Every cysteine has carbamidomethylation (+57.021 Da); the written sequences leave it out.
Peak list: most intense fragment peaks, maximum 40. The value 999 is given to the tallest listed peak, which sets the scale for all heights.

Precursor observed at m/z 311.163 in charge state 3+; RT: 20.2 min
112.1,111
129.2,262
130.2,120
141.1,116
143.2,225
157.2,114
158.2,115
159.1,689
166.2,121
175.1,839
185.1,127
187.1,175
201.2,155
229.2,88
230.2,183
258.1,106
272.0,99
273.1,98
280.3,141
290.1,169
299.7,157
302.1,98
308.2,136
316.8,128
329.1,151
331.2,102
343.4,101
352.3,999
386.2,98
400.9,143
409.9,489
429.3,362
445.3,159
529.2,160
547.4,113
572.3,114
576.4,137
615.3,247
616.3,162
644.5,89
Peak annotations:
y1 +R	175.1
y3++ +AA	159.1
y5 +GA	445.3
b7	615.3
b7++	308.2
y2-NH3	229.2
Call: NAPFGGAAAR, probability 0.80

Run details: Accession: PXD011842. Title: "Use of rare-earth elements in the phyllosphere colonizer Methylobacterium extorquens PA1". The sample material stems from Methylorubrum extorquens PA1. Recorded for this sample: strain: PA1; material: bacterial cells. Proteolytic enzyme: trypsin. Note that the data were acquired on Orbitrap Fusion with HCD fragmentation. Fragment tolerance: 0.5 m/z.